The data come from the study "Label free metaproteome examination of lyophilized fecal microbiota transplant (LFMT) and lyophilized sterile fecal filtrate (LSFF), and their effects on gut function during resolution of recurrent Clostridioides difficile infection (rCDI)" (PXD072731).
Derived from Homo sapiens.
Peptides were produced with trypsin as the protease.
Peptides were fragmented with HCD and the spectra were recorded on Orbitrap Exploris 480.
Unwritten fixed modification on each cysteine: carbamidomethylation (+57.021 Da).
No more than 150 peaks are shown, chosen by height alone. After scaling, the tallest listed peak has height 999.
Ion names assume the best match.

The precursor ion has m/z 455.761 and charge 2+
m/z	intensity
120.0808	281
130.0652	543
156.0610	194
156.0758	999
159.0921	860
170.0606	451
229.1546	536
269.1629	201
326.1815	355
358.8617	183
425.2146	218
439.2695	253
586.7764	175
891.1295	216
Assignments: y(1)+ +H 156.0758 | y(2)+ +L 269.1629 | y(3)+ +G 326.1815 | y(4)+ +L 439.2695 | imm(W) 159.0921
Top hit: WTAILGLH
Probability correct: 0.99
Molecular formula: C44H67N11O10
Calculated mass: 909.5072 Da
Intensity explained: 49%
Bonds covered: 4 of 7
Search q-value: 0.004
From protein: Enteropeptidase (TMPRSS15, P98073)
Protein's organism: Homo sapiens
Peptide ends: one end was not made by the enzyme
Order not shown by the fragments: W1-I4